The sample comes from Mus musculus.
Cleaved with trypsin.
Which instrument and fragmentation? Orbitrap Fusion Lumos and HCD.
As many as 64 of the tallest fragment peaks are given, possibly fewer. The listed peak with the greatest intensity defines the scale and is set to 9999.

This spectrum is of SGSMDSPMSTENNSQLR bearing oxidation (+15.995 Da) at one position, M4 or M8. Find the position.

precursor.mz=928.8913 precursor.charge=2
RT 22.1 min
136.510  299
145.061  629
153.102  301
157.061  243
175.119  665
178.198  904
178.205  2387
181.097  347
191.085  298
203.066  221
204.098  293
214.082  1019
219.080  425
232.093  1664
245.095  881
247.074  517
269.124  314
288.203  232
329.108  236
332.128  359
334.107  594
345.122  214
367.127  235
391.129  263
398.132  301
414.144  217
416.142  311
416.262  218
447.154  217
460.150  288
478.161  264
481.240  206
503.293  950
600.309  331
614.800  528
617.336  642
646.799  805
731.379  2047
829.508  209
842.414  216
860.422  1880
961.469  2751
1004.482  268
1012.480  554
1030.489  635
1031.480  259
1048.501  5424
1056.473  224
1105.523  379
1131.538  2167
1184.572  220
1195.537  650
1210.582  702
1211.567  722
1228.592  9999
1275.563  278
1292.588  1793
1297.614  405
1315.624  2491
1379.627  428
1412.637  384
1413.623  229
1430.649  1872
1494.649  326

M8, not M4, is consistent with y11++ at 646.799, y10 at 1195.537 and y11 at 1292.588. M8 bears the modification, and the peptide is SGSMDSPM[+15.9949]STENNSQLR.

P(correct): 99%
Annotated peaks: 145.06 (b2), 175.12 (y1), 191.09 (internal-SM-CO), 203.07 (internal-DS), 204.10 (a3), 214.08 (b3-H2O), 219.08 (internal-SM), 232.09 (b3), 245.10 (internal-PM[+15.9949]), 247.07 (internal-MD), 288.20 (y2), 332.13 (internal-SPM[+15.9949]), 334.11 (internal-SMD), 345.12 (b4-H2O), 391.13 (internal-GSMD), 416.26 (y3), 447.15 (internal-DSPM[+15.9949]), 460.15 (b5-H2O), 478.16 (b5), 481.24 (y8++), 503.29 (y4), 600.31 (y5-NH3), 614.80 (y11-CH4SO++), 617.34 (y5), 646.80 (y11++), 731.38 (y6), 842.41 (y7-H2O), 860.42 (y7), 961.47 (y8), 1030.49 (y9-H2O), 1031.48 (y9-NH3), 1048.50 (y9), 1131.54 (y10-CH4SO), 1195.54 (y10), 1228.59 (y11-CH4SO), 1275.56 (y11-NH3), 1292.59 (y11), 1315.62 (y12-CH4SO), 1379.63 (y12), 1430.65 (y13-CH4SO), 1494.65 (y13)